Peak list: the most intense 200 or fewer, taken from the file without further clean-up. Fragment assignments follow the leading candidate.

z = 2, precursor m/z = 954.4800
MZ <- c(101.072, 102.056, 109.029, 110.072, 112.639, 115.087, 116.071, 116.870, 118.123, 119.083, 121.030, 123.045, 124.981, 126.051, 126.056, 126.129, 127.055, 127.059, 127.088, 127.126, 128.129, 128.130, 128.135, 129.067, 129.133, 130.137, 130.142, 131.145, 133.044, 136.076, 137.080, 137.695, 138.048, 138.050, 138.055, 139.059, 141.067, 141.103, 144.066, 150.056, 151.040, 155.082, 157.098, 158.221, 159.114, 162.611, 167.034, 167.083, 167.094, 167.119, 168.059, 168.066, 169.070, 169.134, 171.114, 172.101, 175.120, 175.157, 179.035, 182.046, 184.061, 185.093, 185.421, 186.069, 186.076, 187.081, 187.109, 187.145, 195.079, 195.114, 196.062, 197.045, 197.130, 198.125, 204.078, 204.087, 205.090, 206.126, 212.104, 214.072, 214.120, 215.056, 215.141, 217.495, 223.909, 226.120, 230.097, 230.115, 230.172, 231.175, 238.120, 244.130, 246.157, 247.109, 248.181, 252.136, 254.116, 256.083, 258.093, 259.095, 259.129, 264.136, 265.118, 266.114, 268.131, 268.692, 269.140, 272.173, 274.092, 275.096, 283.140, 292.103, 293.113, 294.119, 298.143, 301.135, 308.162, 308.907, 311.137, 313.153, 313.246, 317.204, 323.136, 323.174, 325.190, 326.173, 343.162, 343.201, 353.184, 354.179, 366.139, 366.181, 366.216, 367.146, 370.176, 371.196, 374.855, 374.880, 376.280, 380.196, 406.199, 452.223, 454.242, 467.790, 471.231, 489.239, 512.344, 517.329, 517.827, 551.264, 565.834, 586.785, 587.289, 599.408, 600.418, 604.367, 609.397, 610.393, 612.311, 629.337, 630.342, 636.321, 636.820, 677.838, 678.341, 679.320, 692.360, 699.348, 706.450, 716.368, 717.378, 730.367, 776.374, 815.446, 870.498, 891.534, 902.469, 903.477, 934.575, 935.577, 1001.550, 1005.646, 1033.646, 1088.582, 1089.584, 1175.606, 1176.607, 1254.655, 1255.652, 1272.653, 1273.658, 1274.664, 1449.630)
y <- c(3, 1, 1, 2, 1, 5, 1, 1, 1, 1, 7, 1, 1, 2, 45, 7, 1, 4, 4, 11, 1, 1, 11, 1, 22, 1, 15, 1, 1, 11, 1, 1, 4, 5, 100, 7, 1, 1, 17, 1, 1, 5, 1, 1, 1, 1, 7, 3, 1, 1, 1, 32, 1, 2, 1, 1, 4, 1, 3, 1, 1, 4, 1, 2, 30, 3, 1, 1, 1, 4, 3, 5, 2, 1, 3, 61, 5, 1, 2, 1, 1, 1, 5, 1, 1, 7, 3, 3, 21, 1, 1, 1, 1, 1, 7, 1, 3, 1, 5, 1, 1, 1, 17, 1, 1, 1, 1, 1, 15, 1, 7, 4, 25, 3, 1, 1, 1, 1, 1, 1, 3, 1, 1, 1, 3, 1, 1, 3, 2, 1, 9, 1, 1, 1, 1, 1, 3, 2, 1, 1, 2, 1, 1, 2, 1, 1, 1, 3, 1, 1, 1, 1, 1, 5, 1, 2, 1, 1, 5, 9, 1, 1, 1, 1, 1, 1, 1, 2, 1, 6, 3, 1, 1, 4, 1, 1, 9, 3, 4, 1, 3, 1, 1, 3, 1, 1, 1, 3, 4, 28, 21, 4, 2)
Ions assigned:
175.120,y1+ +R
246.157,y2+ +A
629.337,y6+
716.368,y7+ +S
815.446,y8+ +V
902.469,y9+ +S
1001.550,y10+ +V
1088.582,y11+ +S
1175.606,y12+ +S
1272.653,y13+ +P
293.113,b2+ +YE
406.199,b3+ +L
612.311,y6-NH3+
699.348,y7-NH3+
1254.655,y13-H2O+
1255.652,y13-NH3+
692.360,y14-NH3++
489.239,b4-H2O+
265.118,a2+
101.072,immonium Q
102.056,immonium E
136.076,immonium Y
137.080,immonium Y isotope
294.119,b2+ isotope
630.342,y6+ isotope
903.477,y9+ isotope
1089.584,y11+ isotope
1176.607,y12+ isotope
1273.658,y13+ isotope
1274.664,y13+ 2nd isotope
Best candidate: YELTQPSSVSVSPGQTAR as its M+1 isotope
Confidence in the match: high
Could also be: none
Formula: C81H131N23O30
Matched intensity: 21%
Species: Homo sapiens
Observed mass: 1906.945 Da (M+1 peak)

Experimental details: The analysed material came from Homo sapiens. Experimental condition: material: induced sputum supernatant. Fragmentation used: HCD.